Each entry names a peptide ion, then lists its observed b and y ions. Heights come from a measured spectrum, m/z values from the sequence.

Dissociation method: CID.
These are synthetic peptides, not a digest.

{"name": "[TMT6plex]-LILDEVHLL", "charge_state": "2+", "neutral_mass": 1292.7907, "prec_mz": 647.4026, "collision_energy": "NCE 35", "mass": [382.24, 456.34, 481.31, 525.31, 569.42, 581.86, 610.36, 684.45, 813.49, 912.56, 1049.62], "height": [5, 1, 4, 100, 1, 55, 3, 10, 14, 37, 2], "ion": ["y3", "b2", "y4", "b7(2+)", "b3", "b8(2+)", "y5", "b4", "b5", "b6", "b7"]}

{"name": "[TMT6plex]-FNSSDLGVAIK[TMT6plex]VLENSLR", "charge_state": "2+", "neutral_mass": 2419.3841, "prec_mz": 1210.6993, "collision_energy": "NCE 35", "mass": [377.24, 489.28, 491.28, 578.31, 618.32, 650.91, 665.35, 686.43, 731.40, 735.96, 764.47, 780.37, 795.97, 821.02, 830.47, 845.50, 878.53, 893.46, 902.04, 922.05, 950.48, 965.56, 966.56, 1022.58, 1023.59, 1049.55, 1067.10, 1120.58, 1123.64, 1187.73, 1233.67, 1300.81, 1371.85, 1470.92, 1527.94, 1590.93, 1641.03, 1689.99, 1756.05, 1803.08, 1843.09, 1930.12, 1932.12], "height": [3, 18, 6, 5, 6, 2, 5, 3, 12, 5, 5, 88, 6, 61, 17, 6, 6, 17, 8, 5, 18, 6, 9, 18, 9, 26, 12, 23, 21, 61, 12, 17, 41, 9, 30, 17, 100, 11, 8, 11, 9, 8, 21], "ion": ["b1", "y4", "b2", "b3", "y5", "y9(2+)", "b4", "y10(2+)", "y6", "y11(2+)", "y12(2+)", "b5", "b11(2+)", "y13(2+)", "y7", "b12(2+)", "y14(2+)", "b6", "b13(2+)", "y15(2+)", "b7", "y16(2+)", "b14(2+)", "y17(2+)", "b15(2+)", "b8", "b16(2+)", "b9", "b17(2+)", "y8", "b10", "y9", "y10", "y11", "y12", "b11", "y13", "b12", "y14", "b13", "y15", "y16", "b14"]}

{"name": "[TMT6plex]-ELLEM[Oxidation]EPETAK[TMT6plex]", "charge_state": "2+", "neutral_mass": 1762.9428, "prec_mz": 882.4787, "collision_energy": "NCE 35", "mass": [359.21, 376.28, 387.73, 447.31, 472.30, 525.77, 548.36, 585.38, 590.29, 677.40, 703.38, 714.42, 774.46, 861.46, 903.50, 990.50, 1050.53, 1087.55, 1179.58, 1216.60, 1292.66, 1317.64, 1388.68, 1405.74], "height": [17, 36, 1, 9, 16, 2, 11, 27, 1, 16, 5, 44, 100, 34, 19, 38, 10, 2, 15, 8, 14, 5, 16, 11], "ion": ["b1", "y1", "y5(2+)", "y2", "b2", "y7(2+)", "y3", "b3", "y8(2+)", "y4", "y10(2+)", "b4", "y5", "b5", "y6", "b6", "y7", "b7", "y8", "b8", "y9", "b9", "b10", "y10"]}

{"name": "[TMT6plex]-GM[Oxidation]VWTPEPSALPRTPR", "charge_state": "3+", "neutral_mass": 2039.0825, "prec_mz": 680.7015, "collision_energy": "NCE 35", "mass": [497.79, 610.84, 626.37, 661.36, 754.40, 820.42, 1046.52], "height": [100, 17, 6, 6, 6, 11, 22], "ion": ["y9(2+)", "y11(2+)", "y5", "y12(2+)", "y13(2+)", "b5", "b7"]}

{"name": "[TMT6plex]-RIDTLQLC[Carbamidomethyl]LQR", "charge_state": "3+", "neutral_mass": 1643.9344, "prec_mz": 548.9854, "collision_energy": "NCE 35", "mass": [175.12, 193.64, 250.18, 303.18, 307.69, 345.19, 358.22, 386.27, 414.76, 416.26, 478.79, 535.33, 576.29, 614.38, 615.35, 671.89, 689.38, 715.43, 735.92, 817.43, 828.51, 930.52, 956.57, 1031.57], "height": [4, 4, 2, 2, 100, 1, 6, 1, 8, 6, 25, 11, 17, 2, 13, 8, 17, 1, 15, 10, 2, 4, 2, 27], "ion": ["y1", "b1(2+)", "b2(2+)", "y2", "b3(2+)", "y5(2+)", "b4(2+)", "b1", "b5(2+)", "y3", "b6(2+)", "b7(2+)", "y4", "b3", "b8(2+)", "b9(2+)", "y5", "b4", "b10(2+)", "y6", "b5", "y7", "b6", "y8"]}

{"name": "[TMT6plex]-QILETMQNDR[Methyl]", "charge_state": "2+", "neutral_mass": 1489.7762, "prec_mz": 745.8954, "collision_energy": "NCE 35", "mass": [304.16, 358.23, 418.20, 454.20, 471.31, 546.26, 584.40, 677.30, 713.44, 778.35, 814.49, 907.39, 945.53, 1020.48, 1073.59, 1133.56, 1187.63, 1302.66], "height": [83, 53, 2, 2, 37, 12, 32, 8, 62, 35, 21, 26, 100, 46, 22, 41, 11, 50], "ion": ["y2", "b1", "y3", "y7(2+)", "b2", "y4", "b3", "y5", "b4", "y6", "b5", "y7", "b6", "y8", "b7", "y9", "b8", "b9"]}

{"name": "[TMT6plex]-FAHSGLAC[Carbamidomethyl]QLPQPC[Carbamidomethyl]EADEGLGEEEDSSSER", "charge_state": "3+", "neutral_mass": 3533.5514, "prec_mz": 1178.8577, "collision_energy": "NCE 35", "mass": [336.69, 365.20, 377.24, 391.19, 421.74, 448.28, 457.26, 478.23, 537.27, 565.26, 585.33, 601.30, 657.84, 672.37, 680.28, 706.37, 712.29, 729.39, 770.40, 809.33, 818.93, 842.47, 869.85, 898.94, 913.51, 938.37, 949.86, 963.46, 998.39, 998.98, 1056.50, 1067.41, 1073.54, 1110.95, 1121.02, 1124.43, 1149.53, 1167.49, 1201.60, 1206.07, 1231.52, 1234.58, 1237.52, 1294.54, 1299.10, 1311.53, 1314.68, 1347.05, 1363.62, 1403.59, 1411.74, 1423.58, 1428.14, 1432.10, 1475.62, 1485.66, 1529.17, 1538.61, 1539.79, 1544.15, 1572.69, 1579.67, 1609.65, 1616.21, 1680.73, 1738.69, 1995.77, 1996.96], "height": [1, 5, 2, 2, 7, 7, 8, 4, 9, 22, 11, 55, 71, 6, 6, 2, 2, 4, 42, 8, 1, 12, 3, 7, 17, 14, 4, 20, 96, 53, 44, 7, 5, 100, 38, 39, 19, 7, 14, 30, 1, 7, 8, 25, 21, 7, 80, 6, 12, 2, 3, 23, 10, 3, 8, 20, 7, 15, 54, 3, 5, 2, 12, 1, 8, 6, 27, 15], "ion": ["b4(2+)", "b5(2+)", "b1", "y3", "b6(2+)", "b2", "b7(2+)", "y4", "b8(2+)", "y5", "b3", "b9(2+)", "b10(2+)", "b4", "y6", "b11(2+)", "y13(2+)", "b5", "b12(2+)", "y7", "b13(2+)", "b6", "y16(2+)", "b14(2+)", "b7", "y8", "y17(2+)", "b15(2+)", "y18(2+)", "b16(2+)", "b17(2+)", "y9", "b8", "y20(2+)", "b18(2+)", "y10", "b19(2+)", "y21(2+)", "b9", "b20(2+)", "y22(2+)", "b21(2+)", "y11", "y12", "b22(2+)", "y23(2+)", "b10", "y24(2+)", "b23(2+)", "y25(2+)", "b11", "y13", "b24(2+)", "y26(2+)", "y27(2+)", "b25(2+)", "b26(2+)", "y14", "b12", "y28(2+)", "b27(2+)", "y29(2+)", "y15", "b28(2+)", "b29(2+)", "y16", "y18", "b16"]}